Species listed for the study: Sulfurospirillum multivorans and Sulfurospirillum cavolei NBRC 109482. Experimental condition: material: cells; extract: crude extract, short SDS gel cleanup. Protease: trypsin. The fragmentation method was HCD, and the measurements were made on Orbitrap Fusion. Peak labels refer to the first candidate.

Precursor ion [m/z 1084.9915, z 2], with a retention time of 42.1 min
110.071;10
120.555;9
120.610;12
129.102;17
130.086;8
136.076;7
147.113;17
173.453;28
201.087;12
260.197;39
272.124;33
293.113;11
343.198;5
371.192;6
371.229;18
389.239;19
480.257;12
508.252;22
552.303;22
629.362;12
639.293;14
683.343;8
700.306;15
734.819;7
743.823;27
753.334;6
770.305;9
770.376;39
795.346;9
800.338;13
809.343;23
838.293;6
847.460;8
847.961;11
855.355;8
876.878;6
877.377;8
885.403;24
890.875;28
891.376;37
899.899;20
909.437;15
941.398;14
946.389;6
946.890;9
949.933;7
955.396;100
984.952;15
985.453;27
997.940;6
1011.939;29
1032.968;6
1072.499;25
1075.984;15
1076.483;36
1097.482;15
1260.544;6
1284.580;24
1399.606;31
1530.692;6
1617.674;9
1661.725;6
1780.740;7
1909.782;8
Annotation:
955.396,b16++
770.376,y6
260.197,y2
891.376,y14-NH3++
1076.483,p-NH3++
272.124,b3
1399.606,b12
1011.939,b17++
890.875,b15++
743.823,b13++
985.453,y16++ M+1
1072.499,b9
1284.580,b11
885.403,y7
809.343,b14++
552.303,y4
508.252,b5
899.899,y14++
389.239,y3
371.229,y3-H2O
147.113,y1
129.102,y1-H2O
984.952,y16++
1075.984,p-H2O++
909.437,b8
700.306,b12++
1097.482,y9
639.293,b6
800.338,b14-H2O++
480.257,a5
201.087,b2
293.113,internal-YE
110.071,immonium H
1617.674,b14
946.890,b16-NH3++
1909.782,b16
130.086,y1-NH3
683.343,y5
136.076,immonium Y
1780.740,b15
734.819,b13-H2O++
1530.692,y12
371.192,b4
1661.725,y13
753.334,b7
1260.544,y10
946.389,b16-H2O++
343.198,a4
Call: AEAVHMNRYPDDSMYELK
Match confidence: confident
Alternatives: nothing close
Molecular formula: C93H141N25O31S2
Theoretical neutral mass: 2167.9667 Da
Error: +0.8 ppm
Matched intensity: 85%
Neutral mass: 2167.968 Da
Residues whose order the peaks leave open: A1-E2, P10-D11